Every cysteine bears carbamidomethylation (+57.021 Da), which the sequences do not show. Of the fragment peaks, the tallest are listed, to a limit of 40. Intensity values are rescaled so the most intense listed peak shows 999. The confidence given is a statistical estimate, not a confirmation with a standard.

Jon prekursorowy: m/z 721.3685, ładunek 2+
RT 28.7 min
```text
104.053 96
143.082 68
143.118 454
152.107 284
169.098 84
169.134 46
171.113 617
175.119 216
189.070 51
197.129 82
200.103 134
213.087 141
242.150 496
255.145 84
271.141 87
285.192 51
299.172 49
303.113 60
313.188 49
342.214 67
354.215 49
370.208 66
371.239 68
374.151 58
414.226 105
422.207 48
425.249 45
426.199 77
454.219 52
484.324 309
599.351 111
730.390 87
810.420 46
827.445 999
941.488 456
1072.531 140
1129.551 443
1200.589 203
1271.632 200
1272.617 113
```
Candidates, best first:
1. AVAAGMNPMDLK[+68.0262]R (very high)
Molecular formula: C61H104N18O18S2; Precursor error: +0.5 ppm; Explained intensity: 83%; Bonds covered: 11 of 12; Source protein: Chaperonin GroEL (groEL, P0A6F7); Protein positions: 106-118
Fragment assignments:
```text
104.053 96 <M immonium>
143.082 68 <int(AA)>
143.118 454 <a2>
152.107 284 <unassigned>
169.098 84 <unassigned>
169.134 46 <unassigned>
171.113 617 <b2>
175.119 216 <y1>
189.070 51 <int(GM)>
197.129 82 <unassigned>
200.103 134 <int(AAG)>
213.087 141 <unassigned>
242.150 496 <b3>
255.145 84 <unassigned>
271.141 87 <unassigned>
285.192 51 <a4>
299.172 49 <int(VAAG)>
303.113 60 <int(GMN)>
313.188 49 <b4>
342.214 67 <a5>
354.215 49 <y2-17>
370.208 66 <b5>
371.239 68 <y2>
374.151 58 <int(AGMN)>
414.226 105 <y6(2+)>
422.207 48 <unassigned>
425.249 45 <unassigned>
426.199 77 <unassigned>
454.219 52 <unassigned>
484.324 309 <y3>
599.351 111 <y4>
730.390 87 <y5>
810.420 46 <y6-17>
827.445 999 <y6>
941.488 456 <y7>
1072.531 140 <y8>
1129.551 443 <y9>
1200.589 203 <y10>
1271.632 200 <y11>
1272.617 113 <unassigned>
```

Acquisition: The specimen is from Escherichia coli. The digest was prepared with trypsin. Acquired on Q Exactive with HCD.